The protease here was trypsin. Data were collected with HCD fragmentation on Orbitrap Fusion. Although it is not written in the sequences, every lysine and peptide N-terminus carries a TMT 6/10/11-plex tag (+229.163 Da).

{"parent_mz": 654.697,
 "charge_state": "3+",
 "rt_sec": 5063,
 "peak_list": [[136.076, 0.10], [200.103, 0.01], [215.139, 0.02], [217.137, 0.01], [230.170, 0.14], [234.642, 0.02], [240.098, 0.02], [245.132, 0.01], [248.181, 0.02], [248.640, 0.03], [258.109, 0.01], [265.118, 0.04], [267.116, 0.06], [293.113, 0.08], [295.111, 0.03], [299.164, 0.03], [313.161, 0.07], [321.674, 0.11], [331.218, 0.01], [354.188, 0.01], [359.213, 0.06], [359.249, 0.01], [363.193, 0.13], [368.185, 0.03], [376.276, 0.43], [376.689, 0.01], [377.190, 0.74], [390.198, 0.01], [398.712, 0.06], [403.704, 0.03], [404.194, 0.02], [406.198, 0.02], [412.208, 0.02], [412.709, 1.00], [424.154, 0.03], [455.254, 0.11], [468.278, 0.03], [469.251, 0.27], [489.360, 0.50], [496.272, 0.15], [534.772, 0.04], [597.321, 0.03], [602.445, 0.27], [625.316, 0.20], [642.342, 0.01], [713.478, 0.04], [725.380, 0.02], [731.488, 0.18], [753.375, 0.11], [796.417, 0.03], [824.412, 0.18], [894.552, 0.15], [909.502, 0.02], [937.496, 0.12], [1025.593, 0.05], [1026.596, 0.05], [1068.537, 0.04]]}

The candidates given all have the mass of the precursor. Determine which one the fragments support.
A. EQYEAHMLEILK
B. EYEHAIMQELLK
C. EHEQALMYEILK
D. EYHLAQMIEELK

It is C, EHEQALMYEILK. Matches among the b and y ions: 5 for A, 5 for B, 19 for C and 3 for D.

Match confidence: confident, 99%
Fragment matches: b5²⁺ = 412.71, b4²⁺ = 377.19, y2 = 489.36, y1 = 376.28, y3 = 602.45, b6²⁺ = 469.25, b3 = 625.32, y4 = 731.49, b5 = 824.41, y5 = 894.55, b2 = 496.27, tag ion = 230.17, b6 = 937.50, b4 = 753.38, Imm-Y = 136.08, int YE = 293.11, b3²⁺ = 313.16, int MY-CO = 267.12, b1 = 359.21, y6 M+1 = 1026.60, y6 = 1025.59, int YE-CO = 265.12, b7²⁺ = 534.77, b7 = 1068.54, y4-H2O = 713.48, b4-H2O²⁺ = 368.19, a5 = 796.42, int MYE = 424.15, b2²⁺ = 248.64, b5-H2O²⁺ = 403.70, int MY = 295.11, a2 = 468.28, a3 = 597.32, a6 = 909.50, b5-NH3²⁺ = 404.19, a4 = 725.38, int YEI = 406.20, int EQ-H2O = 240.10, a1 = 331.22, int QA = 200.10, int EQ = 258.11, int LM-CO = 217.14, y1-NH3 = 359.25, int LM = 245.13